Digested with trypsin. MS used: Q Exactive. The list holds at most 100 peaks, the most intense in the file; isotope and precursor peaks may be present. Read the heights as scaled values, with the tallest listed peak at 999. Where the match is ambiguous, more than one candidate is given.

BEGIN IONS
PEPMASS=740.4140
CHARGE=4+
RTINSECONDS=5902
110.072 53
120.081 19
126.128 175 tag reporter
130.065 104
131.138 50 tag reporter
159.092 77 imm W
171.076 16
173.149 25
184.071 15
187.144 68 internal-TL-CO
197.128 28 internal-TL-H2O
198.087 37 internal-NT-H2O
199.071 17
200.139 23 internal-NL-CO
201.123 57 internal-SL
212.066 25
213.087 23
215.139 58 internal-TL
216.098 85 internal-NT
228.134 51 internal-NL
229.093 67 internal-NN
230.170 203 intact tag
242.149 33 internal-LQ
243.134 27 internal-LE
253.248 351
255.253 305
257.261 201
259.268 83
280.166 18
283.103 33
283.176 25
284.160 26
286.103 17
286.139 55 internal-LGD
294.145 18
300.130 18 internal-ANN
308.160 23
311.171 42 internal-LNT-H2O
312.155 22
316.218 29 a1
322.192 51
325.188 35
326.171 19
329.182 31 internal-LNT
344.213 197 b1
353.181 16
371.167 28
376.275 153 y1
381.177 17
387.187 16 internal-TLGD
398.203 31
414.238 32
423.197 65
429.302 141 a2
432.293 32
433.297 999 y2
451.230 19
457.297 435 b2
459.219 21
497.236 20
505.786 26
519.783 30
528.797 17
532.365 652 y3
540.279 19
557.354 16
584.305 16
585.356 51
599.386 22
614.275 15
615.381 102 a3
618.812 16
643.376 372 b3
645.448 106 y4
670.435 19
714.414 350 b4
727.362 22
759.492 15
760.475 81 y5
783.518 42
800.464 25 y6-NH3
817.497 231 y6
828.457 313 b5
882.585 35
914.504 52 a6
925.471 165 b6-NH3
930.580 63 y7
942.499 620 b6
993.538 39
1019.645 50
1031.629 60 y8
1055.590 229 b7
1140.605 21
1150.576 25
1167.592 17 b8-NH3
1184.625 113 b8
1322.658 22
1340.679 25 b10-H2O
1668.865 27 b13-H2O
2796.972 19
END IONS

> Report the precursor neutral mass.
With 1.00728 as the proton mass, (m/z − 1.00728) × 4 = 2957.627 Da.

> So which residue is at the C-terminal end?
It is lysine (K).

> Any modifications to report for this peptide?
Yes - a TMT 6/10/11-plex tag on the N-terminus and a TMT 6/10/11-plex tag on K23.

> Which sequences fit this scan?
#1 (tmt)-NIWANNLESSLNTLQTLGDIVGK(tmt) (99%)

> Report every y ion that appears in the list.
y1, y2, y3, y4, y5, y6, y7 and y8.

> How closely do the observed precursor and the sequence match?
Since the calculated m/z is 740.4130, the error works out to +1.4 ppm.

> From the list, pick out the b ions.
b1, b2, b3, b4, b5, b6, b7 and b8.